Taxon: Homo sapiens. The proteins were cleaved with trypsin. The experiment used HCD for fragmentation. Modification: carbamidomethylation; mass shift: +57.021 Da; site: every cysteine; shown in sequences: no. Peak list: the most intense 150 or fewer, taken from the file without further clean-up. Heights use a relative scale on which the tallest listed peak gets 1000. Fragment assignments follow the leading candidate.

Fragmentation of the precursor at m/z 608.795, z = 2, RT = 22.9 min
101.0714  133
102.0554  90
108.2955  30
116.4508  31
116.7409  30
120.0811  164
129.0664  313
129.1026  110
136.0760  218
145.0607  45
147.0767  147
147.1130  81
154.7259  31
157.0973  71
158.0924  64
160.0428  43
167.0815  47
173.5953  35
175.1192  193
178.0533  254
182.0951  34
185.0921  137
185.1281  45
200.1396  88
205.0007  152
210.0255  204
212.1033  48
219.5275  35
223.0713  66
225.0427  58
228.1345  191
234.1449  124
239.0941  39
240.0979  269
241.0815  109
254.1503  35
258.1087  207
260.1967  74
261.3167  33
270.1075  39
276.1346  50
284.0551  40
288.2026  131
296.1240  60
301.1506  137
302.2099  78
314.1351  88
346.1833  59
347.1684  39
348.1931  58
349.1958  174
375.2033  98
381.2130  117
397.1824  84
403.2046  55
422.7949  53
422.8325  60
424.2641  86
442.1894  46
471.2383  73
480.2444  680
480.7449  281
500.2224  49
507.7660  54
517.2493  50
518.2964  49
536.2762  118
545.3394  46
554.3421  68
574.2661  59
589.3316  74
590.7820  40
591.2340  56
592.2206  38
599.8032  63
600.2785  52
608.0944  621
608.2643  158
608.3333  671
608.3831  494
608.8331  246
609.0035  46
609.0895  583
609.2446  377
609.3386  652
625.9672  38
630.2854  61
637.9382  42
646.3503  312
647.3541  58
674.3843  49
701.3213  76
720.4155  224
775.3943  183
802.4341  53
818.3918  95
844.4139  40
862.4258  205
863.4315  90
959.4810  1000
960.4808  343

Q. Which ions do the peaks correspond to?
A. Q immonium (101.0714), a1+ (102.0554), y1-NH3+ (158.0924), y1+ (175.1192), b2-H2O+ (240.0979), b2-NH3+ (241.0815), b2+ (258.1087), y2+ (288.2026), internal PSE-H2O (296.1240), internal PSE (314.1351), b4+ (442.1894), y9-H2O++ (471.2383), y9++ (480.2444), y9++ isotope (480.7449), y4+ (518.2964), y5+ (589.3316), precursor-NH3++ (600.2785), y6+ (646.3503), y6+ isotope (647.3541), y7+ (775.3943), y8-H2O+ (844.4139), y8+ (862.4258), y8+ isotope (863.4315), y9+ (959.4810), y9+ isotope (960.4808)

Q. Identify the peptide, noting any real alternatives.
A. EQPSEGATELR
P(correct): 99%

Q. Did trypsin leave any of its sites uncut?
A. No missed sites.

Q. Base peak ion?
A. The ion observed at m/z 959.4810 is y9+. It represents the last 9 residues (PSEGATELR), charge 1+.

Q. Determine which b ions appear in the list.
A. b2 and b4.

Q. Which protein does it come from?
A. Ras-responsive element-binding protein 1 (RREB1, Q92766), residues 1293 to 1303.